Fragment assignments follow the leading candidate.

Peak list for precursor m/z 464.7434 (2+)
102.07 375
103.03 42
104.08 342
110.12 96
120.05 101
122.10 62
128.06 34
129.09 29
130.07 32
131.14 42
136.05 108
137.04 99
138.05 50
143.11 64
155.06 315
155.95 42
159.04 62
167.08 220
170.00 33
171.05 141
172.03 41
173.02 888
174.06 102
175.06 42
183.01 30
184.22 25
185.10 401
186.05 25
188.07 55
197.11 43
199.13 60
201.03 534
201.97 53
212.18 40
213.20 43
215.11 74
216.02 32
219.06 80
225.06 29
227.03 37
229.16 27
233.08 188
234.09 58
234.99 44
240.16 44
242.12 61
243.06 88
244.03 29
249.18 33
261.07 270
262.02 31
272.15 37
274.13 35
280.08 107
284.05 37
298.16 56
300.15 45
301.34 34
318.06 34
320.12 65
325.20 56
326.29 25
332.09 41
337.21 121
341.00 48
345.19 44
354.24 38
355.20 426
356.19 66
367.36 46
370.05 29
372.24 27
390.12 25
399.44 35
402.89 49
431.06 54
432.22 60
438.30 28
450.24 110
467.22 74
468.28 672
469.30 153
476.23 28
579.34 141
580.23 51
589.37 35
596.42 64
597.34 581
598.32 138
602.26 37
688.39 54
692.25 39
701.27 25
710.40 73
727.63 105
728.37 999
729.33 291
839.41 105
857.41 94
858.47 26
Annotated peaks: 104.08 (immonium M); 167.08 (y1-H2O); 173.02 (a2); 183.01 (b2-H2O); 185.10 (y1); 201.03 (b2); 280.08 (y2-H2O); 298.16 (y2); 332.09 (b3); 337.21 (y3-H2O); 355.20 (y3); 356.19 (y3 iso1); 450.24 (y4-H2O); 468.28 (y4); 469.30 (y4 iso1); 579.34 (y5-H2O); 597.34 (y5); 598.32 (y5 iso1); 710.40 (y6-H2O); 728.37 (y6); 729.33 (y6 iso1); 839.41 (y7-H2O); 857.41 (y7); 858.47 (y7 iso1)
Candidate sequences: {"AEMELGLR[Label:13C(6)15N(4)]": "high"}
Modifications: a heavy SILAC label on R8
Precursor mass error: -0.1 ppm
Matched intensity: 58%
Bonds covered: 7 of 7
Order not shown by the fragments: none

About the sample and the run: The sample was obtained from Homo sapiens. Instrument of acquisition: Orbitrap Fusion. Fragment m/z values are accurate only to about 0.5.